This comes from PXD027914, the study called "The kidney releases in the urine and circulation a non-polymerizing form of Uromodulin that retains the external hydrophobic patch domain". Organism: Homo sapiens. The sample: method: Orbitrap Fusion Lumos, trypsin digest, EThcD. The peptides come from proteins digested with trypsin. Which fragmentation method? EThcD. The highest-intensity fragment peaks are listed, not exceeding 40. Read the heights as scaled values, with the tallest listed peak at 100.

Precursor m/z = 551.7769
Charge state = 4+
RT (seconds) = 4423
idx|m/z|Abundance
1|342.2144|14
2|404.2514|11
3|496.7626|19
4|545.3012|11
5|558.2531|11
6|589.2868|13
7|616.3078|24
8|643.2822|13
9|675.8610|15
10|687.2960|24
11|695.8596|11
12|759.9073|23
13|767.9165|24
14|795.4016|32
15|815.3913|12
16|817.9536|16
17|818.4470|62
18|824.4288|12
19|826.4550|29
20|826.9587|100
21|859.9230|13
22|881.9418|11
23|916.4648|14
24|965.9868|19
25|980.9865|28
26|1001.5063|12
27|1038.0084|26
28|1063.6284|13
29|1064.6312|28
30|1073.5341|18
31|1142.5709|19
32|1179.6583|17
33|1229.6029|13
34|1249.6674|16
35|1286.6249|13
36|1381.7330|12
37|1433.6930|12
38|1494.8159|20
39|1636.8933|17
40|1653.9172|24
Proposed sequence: ADAAPDEKVLDSGFREIENK
Reliability: 99%
Modifications: none
Error: +1.3 ppm
Backbone bonds with an ion: 15 of 19
Protein match: Polymeric immunoglobulin receptor (PIGR, P01833)
Organism: Homo sapiens
Residues the ladder does not order: A1-D2, A4-P5, V9-D11
Matched peaks:
- y8²⁺, 496.7626
- y13²⁺, 767.9165
- z5, 616.3078
- z12²⁺, 695.8596
- z13²⁺ +K, 759.9073
- z14²⁺ +E, 824.4288
- z15²⁺ +D, 881.9418
- z17²⁺ +AP, 965.9868
- z18²⁺ +A, 1001.5063
- c6, 558.2531
- c7 +E, 687.2960
- c8 +K, 815.3913
- c11 +VLD, 1142.5709
- c12 +S, 1229.6029
- c13 +G, 1286.6249
- c14 +F, 1433.6930
- c15²⁺ +R, 795.4016
- c16²⁺ +E, 859.9230
- c17²⁺ +I, 916.4648
- c18²⁺ +E, 980.9865
- c19²⁺ +N, 1038.0084